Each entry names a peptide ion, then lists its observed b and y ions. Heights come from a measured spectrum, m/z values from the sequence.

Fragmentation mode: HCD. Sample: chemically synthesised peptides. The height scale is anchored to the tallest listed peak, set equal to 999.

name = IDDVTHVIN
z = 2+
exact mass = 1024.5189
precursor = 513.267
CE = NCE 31
m/z | rel_int | ion
133.061 | 959 | y1+
229.118 | 669 | b2+
246.145 | 999 | y2+
341.164 | 60 | b6++
344.145 | 320 | b3+
345.213 | 30 | y3+
390.698 | 130 | b7++
443.214 | 50 | b4+
447.240 | 30 | b8++
482.272 | 220 | y4+
544.261 | 80 | b5+
583.320 | 240 | y5+
681.320 | 210 | b6+
682.388 | 90 | y6+
780.389 | 999 | b7+
797.415 | 619 | y7+
893.473 | 280 | b8+
912.442 | 889 | y8+
$$$$

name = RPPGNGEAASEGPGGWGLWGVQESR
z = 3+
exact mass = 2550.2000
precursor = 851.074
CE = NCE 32
m/z | rel_int | ion
175.119 | 240 | y1+
254.161 | 70 | b2+
262.151 | 290 | y2+
290.154 | 80 | b6++
354.675 | 30 | b7++
390.193 | 80 | b8++
391.194 | 140 | y3+
425.712 | 80 | b9++
431.214 | 50 | y7++
469.228 | 60 | b10++
519.252 | 360 | y4+
522.278 | 40 | b5+
533.749 | 20 | b11++
562.260 | 60 | b12++
579.300 | 30 | b6+
609.307 | 20 | y10++
610.786 | 30 | b13++
618.321 | 120 | y5+
639.297 | 100 | b14++
667.808 | 90 | b15++
675.342 | 979 | y6+
708.342 | 170 | b7+
714.855 | 210 | y13++
743.365 | 80 | y14++
760.847 | 120 | b16++
779.379 | 200 | b8+
789.358 | 280 | b17++
845.900 | 90 | b18++
850.417 | 569 | b9+
861.421 | 999 | y7+
937.449 | 170 | b10+
967.451 | 60 | b20++
974.505 | 210 | y8+
1031.527 | 899 | y9+
1066.491 | 410 | b11+
1123.513 | 460 | b12+
1217.606 | 200 | y10+
1274.628 | 150 | y11+
1277.587 | 90 | b14+
1331.649 | 120 | y12+
1334.608 | 210 | b15+
1428.702 | 120 | y13+
1485.723 | 80 | y14+
1520.688 | 40 | b16+
1577.709 | 30 | b17+
1690.793 | 30 | b18+
$$$$

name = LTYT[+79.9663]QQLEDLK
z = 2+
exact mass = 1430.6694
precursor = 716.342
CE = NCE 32
m/z | rel_int | ion
147.113 | 959 | y1+
215.139 | 719 | b2+
260.197 | 999 | y2+
375.224 | 460 | y3+
504.266 | 360 | y4+
617.350 | 759 | y5+
745.409 | 480 | y6+
873.468 | 470 | y7+
$$$$

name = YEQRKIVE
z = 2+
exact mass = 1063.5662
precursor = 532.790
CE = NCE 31
m/z | rel_int | ion
148.060 | 400 | y1+
247.129 | 559 | y2+
293.113 | 280 | b2+
353.188 | 120 | b5++
386.737 | 310 | y6++
409.730 | 719 | b6++
451.259 | 260 | y7++
459.264 | 999 | b7++
705.368 | 569 | b5+
772.468 | 490 | y6+
818.452 | 769 | b6+
901.510 | 350 | y7+
917.520 | 150 | b7+
$$$$

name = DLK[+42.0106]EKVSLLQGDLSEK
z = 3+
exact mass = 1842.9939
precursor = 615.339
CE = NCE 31
m/z | rel_int | ion
147.113 | 140 | y1+
229.118 | 120 | b2+
276.155 | 40 | y2+
363.187 | 200 | y3+
388.693 | 20 | y7++
399.224 | 280 | b3+
421.735 | 40 | b7++
445.235 | 40 | y8++
476.271 | 270 | y4+
478.277 | 30 | b8++
528.266 | 110 | b4+
591.298 | 70 | y5+
648.320 | 999 | y6+
658.875 | 70 | y12++
723.396 | 100 | y13++
755.430 | 150 | b6+
776.378 | 739 | y7+
808.449 | 410 | y14++
842.462 | 350 | b7+
889.463 | 400 | y8+
955.546 | 350 | b8+
1002.547 | 30 | y9+
1068.630 | 90 | b9+
1089.579 | 200 | y10+
1188.647 | 40 | y11+
1316.742 | 20 | y12+
$$$$

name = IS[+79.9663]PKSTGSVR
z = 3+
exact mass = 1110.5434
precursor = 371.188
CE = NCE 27
m/z | rel_int | ion
175.119 | 140 | y1+
181.113 | 20 | y3++
209.624 | 20 | y4++
253.622 | 20 | b4++
260.148 | 10 | y5++
274.187 | 70 | y2+
281.090 | 90 | b2+
361.219 | 140 | y3+
367.711 | 80 | y7++
416.238 | 390 | y8++
418.241 | 420 | y4+
499.737 | 120 | y9++
519.289 | 230 | y5+
606.321 | 999 | y6+
734.416 | 150 | y7+
$$$$

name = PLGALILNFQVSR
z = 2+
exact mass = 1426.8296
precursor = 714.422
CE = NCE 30
m/z | rel_int | ion
175.119 | 290 | y1+
211.144 | 450 | b2+
262.151 | 80 | y2+
268.166 | 350 | b3+
339.203 | 659 | b4+
452.287 | 569 | b5+
489.278 | 70 | y4+
565.371 | 210 | b6+
636.346 | 140 | y5+
750.389 | 559 | y6+
863.473 | 869 | y7+
976.557 | 919 | y8+
1089.641 | 589 | y9+
1160.679 | 90 | y10+
1217.700 | 999 | y11+
1330.784 | 200 | y12+
$$$$

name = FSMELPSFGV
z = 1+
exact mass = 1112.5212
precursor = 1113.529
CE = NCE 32
m/z | rel_int | ion
175.108 | 40 | y2+
235.108 | 100 | b2+
322.176 | 230 | y3+
366.148 | 40 | b3+
409.208 | 80 | y4+
495.191 | 170 | b4+
506.261 | 999 | y5+
608.275 | 40 | b5+
619.345 | 110 | y6+
705.328 | 20 | b6+
939.428 | 10 | b8+
$$$$

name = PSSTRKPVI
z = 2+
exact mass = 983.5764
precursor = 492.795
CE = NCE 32
m/z | rel_int | ion
132.102 | 60 | y1+
185.092 | 190 | b2+
231.170 | 20 | y2+
272.124 | 20 | b3+
328.223 | 80 | y3+
329.188 | 50 | b6++
377.714 | 110 | b7++
400.753 | 60 | y7++
427.248 | 529 | b8++
444.269 | 130 | y8++
456.318 | 20 | y4+
529.273 | 50 | b5+
612.419 | 40 | y5+
657.368 | 270 | b6+
713.467 | 80 | y6+
800.499 | 529 | y7+
853.489 | 60 | b8+
887.531 | 999 | y8+
$$$$

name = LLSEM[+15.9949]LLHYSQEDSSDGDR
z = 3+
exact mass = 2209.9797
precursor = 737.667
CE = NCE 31
m/z | rel_int | ion
175.119 | 370 | y1+
227.175 | 709 | b2+
290.146 | 30 | y2+
314.207 | 70 | b3+
347.167 | 869 | y3+
443.250 | 20 | b4+
462.194 | 120 | y4+
549.226 | 200 | y5+
590.285 | 140 | b5+
636.258 | 649 | y6+
698.274 | 460 | y12++
751.285 | 430 | y7+
754.816 | 150 | y13++
811.358 | 100 | y14++
880.328 | 370 | y8+
884.876 | 170 | y15++
949.397 | 150 | y16++
961.428 | 799 | b17++
992.913 | 999 | y17++
1008.386 | 200 | y9+
1049.455 | 140 | y18++
1095.418 | 639 | y10+
1203.608 | 40 | b10+
1258.482 | 589 | y11+
1395.541 | 470 | y12+
1508.625 | 100 | y13+
1621.709 | 30 | y14+
$$$$

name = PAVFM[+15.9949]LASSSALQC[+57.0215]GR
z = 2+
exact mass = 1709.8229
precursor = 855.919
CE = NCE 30
m/z | rel_int | ion
169.097 | 709 | b2+
175.119 | 649 | y1+
268.166 | 549 | b3+
392.171 | 70 | y3+
415.234 | 90 | b4+
562.269 | 110 | b5+
633.314 | 90 | y5+
675.353 | 190 | b6+
704.351 | 90 | y6+
791.383 | 210 | y7+
878.415 | 380 | y8+
965.447 | 999 | y9+
1036.484 | 979 | y10+
1149.568 | 579 | y11+
1443.672 | 210 | y13+
$$$$

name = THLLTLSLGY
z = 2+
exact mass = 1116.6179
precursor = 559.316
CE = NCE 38
m/z | rel_int | ion
182.081 | 999 | y1+
239.103 | 659 | y2+
352.198 | 659 | b3+
439.219 | 20 | y4+
465.282 | 290 | b4+
552.303 | 30 | y5+
566.330 | 210 | b5+
653.350 | 40 | y6+
679.414 | 120 | b6+
766.435 | 190 | y7+
936.551 | 20 | b9+
$$$$

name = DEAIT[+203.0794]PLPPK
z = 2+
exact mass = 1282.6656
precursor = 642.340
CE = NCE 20
m/z | rel_int | ion
147.113 | 10 | y1+
244.166 | 50 | y2+
245.077 | 999 | b2+
316.114 | 969 | b3+
341.218 | 749 | y3+
429.198 | 739 | b4+
484.787 | 50 | y7++
520.305 | 140 | y8++
551.355 | 509 | y5+
733.325 | 30 | b5+
855.482 | 549 | y6+
943.462 | 20 | b7+
968.566 | 270 | y7+
1039.603 | 370 | y8+
$$$$

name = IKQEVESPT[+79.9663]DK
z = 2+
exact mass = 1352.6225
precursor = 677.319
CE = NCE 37
m/z | rel_int | ion
147.113 | 410 | y1+
242.186 | 999 | b2+
262.140 | 450 | y2+
370.245 | 719 | b3+
540.207 | 100 | y4+
598.356 | 140 | b5+
627.239 | 290 | y5+
727.398 | 110 | b6+
756.281 | 100 | y6+
814.430 | 190 | b7+
855.350 | 180 | y7+
984.392 | 120 | y8+
$$$$